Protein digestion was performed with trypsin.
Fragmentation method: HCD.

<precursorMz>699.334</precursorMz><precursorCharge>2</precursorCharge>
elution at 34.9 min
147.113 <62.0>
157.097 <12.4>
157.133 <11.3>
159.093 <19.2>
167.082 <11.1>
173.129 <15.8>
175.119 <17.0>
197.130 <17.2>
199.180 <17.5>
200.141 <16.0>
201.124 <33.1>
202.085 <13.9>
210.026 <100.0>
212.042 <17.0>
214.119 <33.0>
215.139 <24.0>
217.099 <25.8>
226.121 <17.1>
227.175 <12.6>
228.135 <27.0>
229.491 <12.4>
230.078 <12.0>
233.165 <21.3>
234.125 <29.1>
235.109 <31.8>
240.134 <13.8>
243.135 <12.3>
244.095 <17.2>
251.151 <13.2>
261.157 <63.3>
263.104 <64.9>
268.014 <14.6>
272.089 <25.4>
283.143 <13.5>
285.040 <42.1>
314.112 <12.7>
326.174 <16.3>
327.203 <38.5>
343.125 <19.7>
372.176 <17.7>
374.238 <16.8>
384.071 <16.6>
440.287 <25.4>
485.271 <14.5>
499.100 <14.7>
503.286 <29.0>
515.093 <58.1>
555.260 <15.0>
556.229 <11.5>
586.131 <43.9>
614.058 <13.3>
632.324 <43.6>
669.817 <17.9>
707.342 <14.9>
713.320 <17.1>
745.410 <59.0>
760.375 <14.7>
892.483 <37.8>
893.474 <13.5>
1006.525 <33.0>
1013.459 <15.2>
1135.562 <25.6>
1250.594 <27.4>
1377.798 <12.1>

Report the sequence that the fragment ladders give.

The 2+ precursor at m/z 699.334 corresponds to a neutral mass of 1396.653 Da.

y-ion series, C-terminus onward, starting at 19.018 (water plus a proton):
y1 147.113: +128.095 = K
y2 261.157: +114.044 = N
y3 374.238: +113.081 = L/I
y4 503.286: +129.048 = E
y5 632.324: +129.038 = E
y6 745.410: +113.086 = L/I
y7 892.483: +147.073 = F
y8 1006.525: +114.042 = N
y9 1135.562: +129.037 = E
y10 1250.594: +115.032 = D
What is left from the last y ion to MH+: 147.07 = F

Match: FDENFLEELNK, calculated mass 1396.651 Da. The steps do not tell L from I, so the letters chosen there are not shown by the ladders.

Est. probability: 99%
Peak labels: 147.113 -> y1+; 261.157 -> y2+; 374.238 -> y3+; 503.286 -> y4+; 632.324 -> y5+; 745.410 -> y6+; 892.483 -> y7+; 1006.525 -> y8+; 1135.562 -> y9+; 1250.594 -> y10+; 263.104 -> b2+; 485.271 -> y4-H2O+; 235.109 -> a2+; 372.176 -> internal-LEE